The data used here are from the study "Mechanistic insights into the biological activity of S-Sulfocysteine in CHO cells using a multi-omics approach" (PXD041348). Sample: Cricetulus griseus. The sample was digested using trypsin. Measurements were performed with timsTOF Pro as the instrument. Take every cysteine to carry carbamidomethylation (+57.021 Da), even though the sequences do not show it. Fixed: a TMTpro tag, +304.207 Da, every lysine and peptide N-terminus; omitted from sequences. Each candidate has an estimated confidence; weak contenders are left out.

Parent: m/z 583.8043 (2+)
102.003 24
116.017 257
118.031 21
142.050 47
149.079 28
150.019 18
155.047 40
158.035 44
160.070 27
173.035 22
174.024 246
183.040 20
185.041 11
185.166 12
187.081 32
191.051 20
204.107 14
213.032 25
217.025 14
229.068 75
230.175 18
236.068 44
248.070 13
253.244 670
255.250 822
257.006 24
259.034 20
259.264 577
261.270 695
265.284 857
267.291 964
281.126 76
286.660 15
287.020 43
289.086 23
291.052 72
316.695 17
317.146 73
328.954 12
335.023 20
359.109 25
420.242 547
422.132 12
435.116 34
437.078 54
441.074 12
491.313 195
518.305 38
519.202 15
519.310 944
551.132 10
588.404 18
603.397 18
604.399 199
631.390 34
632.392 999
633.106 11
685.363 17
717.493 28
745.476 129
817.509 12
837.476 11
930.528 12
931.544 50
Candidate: DVIIADCG
Certainty: 90%
Monoisotopic mass: 1165.5974 Da
Error: -2.8 ppm
Organism: Cricetulus griseus
Order taken from the database: A5-D6, C7-G8
Peaks accounted for:
102.003 24 (unknown)
116.017 257 (unknown)
118.031 21 (unknown)
142.050 47 (unknown)
149.079 28 (unknown)
150.019 18 (unknown)
155.047 40 (unknown)
158.035 44 (unknown)
160.070 27 (unknown)
173.035 22 (unknown)
174.024 246 (unknown)
183.040 20 (unknown)
185.041 11 (unknown)
185.166 12 (unknown)
187.081 32 (unknown)
191.051 20 (unknown)
204.107 14 (unknown)
213.032 25 (unknown)
217.025 14 (unknown)
229.068 75 (unknown)
230.175 18 (unknown)
236.068 44 (y2)
248.070 13 (unknown)
253.244 670 (unknown)
255.250 822 (unknown)
257.006 24 (unknown)
259.034 20 (unknown)
259.264 577 (unknown)
261.270 695 (unknown)
265.284 857 (unknown)
267.291 964 (unknown)
281.126 76 (unknown)
286.660 15 (unknown)
287.020 43 (unknown)
289.086 23 (unknown)
291.052 72 (unknown)
316.695 17 (unknown)
317.146 73 (unknown)
328.954 12 (unknown)
335.023 20 (unknown)
359.109 25 (unknown)
420.242 547 (b1)
422.132 12 (y4)
435.116 34 (unknown)
437.078 54 (unknown)
441.074 12 (unknown)
491.313 195 (a2)
518.305 38 (unknown)
519.202 15 (unknown)
519.310 944 (b2)
551.132 10 (unknown)
588.404 18 (unknown)
603.397 18 (unknown)
604.399 199 (a3)
631.390 34 (unknown)
632.392 999 (b3)
633.106 11 (unknown)
685.363 17 (unknown)
717.493 28 (unknown)
745.476 129 (b4)
817.509 12 (unknown)
837.476 11 (unknown)
930.528 12 (unknown)
931.544 50 (b6)